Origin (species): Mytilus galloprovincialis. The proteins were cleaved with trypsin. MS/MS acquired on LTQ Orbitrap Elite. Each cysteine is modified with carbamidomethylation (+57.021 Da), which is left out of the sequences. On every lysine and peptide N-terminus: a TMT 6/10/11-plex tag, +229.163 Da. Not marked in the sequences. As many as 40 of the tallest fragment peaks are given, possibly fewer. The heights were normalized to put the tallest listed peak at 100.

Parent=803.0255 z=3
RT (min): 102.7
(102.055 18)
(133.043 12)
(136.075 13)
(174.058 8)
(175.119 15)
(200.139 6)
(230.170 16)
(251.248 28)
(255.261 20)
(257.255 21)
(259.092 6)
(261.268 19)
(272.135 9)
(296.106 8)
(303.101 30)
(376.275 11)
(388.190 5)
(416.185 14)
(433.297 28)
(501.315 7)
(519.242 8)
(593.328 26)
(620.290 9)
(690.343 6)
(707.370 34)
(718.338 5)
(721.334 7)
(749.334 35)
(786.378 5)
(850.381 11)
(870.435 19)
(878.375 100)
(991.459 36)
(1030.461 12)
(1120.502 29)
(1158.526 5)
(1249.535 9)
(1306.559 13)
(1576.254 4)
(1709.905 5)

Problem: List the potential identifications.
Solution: ECTEELEEGACYNCGK [firm]

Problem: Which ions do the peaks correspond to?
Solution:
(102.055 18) immonium E
(133.043 12) immonium C(cam)
(136.075 13) immonium Y
(174.058 8) none
(175.119 15) none
(200.139 6) none
(230.170 16) tag ion
(251.248 28) none
(255.261 20) none
(257.255 21) none
(259.092 6) internal EE
(261.268 19) none
(272.135 9) none
(296.106 8) none
(303.101 30) none
(376.275 11) y(1)
(388.190 5) none
(416.185 14) none
(433.297 28) y(2)
(501.315 7) none
(519.242 8) b(2)
(593.328 26) y(3)
(620.290 9) b(3)
(690.343 6) y(4)-NH3
(707.370 34) y(4)
(718.338 5) none
(721.334 7) a(4)
(749.334 35) b(4)
(786.378 5) none
(850.381 11) a(5)
(870.435 19) y(5)
(878.375 100) b(5)
(991.459 36) b(6)
(1030.461 12) y(6)
(1120.502 29) b(7)
(1158.526 5) y(8)
(1249.535 9) b(8)
(1306.559 13) b(9)
(1576.254 4) none
(1709.905 5) none

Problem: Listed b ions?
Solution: b2, b3, b4, b5, b6, b7, b8 and b9.

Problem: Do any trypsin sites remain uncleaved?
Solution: No missed cleavages.

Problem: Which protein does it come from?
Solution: Cellular nucleic acid-binding protein (MGAL_10B003447, A0A8B6EM47), residues 84 to 99.